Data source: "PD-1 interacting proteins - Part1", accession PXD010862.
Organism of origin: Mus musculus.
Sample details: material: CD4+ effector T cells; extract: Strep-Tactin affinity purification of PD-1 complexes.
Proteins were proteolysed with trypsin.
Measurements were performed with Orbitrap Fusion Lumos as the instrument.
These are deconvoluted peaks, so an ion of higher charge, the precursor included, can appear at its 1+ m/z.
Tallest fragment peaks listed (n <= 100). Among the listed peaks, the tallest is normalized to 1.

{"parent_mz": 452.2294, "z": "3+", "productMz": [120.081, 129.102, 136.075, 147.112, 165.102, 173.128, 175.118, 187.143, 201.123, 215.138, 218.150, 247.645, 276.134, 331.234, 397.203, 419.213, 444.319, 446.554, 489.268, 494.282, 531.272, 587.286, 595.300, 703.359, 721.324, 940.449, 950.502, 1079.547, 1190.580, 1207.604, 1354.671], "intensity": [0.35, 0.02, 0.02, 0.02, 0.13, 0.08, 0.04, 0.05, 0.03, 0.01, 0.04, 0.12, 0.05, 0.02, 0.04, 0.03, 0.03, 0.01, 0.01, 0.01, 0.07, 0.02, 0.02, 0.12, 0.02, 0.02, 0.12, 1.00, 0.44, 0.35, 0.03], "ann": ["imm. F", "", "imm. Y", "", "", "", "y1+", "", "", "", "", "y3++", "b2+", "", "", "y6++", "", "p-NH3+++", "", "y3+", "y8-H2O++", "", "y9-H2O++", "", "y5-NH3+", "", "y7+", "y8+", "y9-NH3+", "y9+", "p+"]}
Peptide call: FQELVEDYRR 99%
Molecular formula: C60H91N17O19 | Calculated monoisotopic mass: 1353.6677 Da | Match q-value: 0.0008 | Protein match: Histone acetyltransferase type B catalytic subunit (Hat1, Q8BY71) | Protein's organism: Mus musculus | Precursor neutral mass: 1353.666 Da | Order not shown by the fragments: V5-D7, Y8-R9